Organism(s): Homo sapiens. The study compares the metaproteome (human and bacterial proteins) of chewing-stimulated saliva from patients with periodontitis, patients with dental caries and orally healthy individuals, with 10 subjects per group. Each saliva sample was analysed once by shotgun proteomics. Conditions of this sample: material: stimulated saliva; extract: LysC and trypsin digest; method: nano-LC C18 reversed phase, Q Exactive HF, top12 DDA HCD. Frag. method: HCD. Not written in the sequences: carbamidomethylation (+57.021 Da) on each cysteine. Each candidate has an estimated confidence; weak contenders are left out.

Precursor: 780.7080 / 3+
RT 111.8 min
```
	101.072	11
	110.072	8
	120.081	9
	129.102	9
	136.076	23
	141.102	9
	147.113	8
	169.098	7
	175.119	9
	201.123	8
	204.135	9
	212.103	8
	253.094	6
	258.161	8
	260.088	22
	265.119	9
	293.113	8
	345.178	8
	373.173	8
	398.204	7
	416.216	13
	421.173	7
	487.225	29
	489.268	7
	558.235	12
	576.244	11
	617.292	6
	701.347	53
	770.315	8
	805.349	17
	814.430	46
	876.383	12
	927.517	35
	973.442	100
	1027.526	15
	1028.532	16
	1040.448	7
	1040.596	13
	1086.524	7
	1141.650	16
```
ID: SGDLYTTSSQLTLPATQCPDGK
Certainty: near certain
Lower-ranked matches: none
Mods: only the fixed ones
Chemical formula: C98H158N26O38S
Calculated mass: 2339.0951 Da
Precursor error: +3.0 ppm
Bonds covered: 11 of 21
Peak annotations: imm Q (101.07) | y1-H2O+ (129.10) | imm Y (136.08) | internal PA-CO (141.10) | y1+ (147.11) | internal PA (169.10) | y2+ (204.14) | b3+ (260.09) | internal YT (265.12) | a4+ (345.18) | b4+ (373.17) | y4-H2O+ (398.20) | y4+ (416.22) | y9++ (487.23) | y5-H2O+ (558.24) | y5+ (576.24) | y7+ (805.35) | y8+ (876.38) | y9+ (973.44) | b10+ (1040.45) | y10+ (1086.52)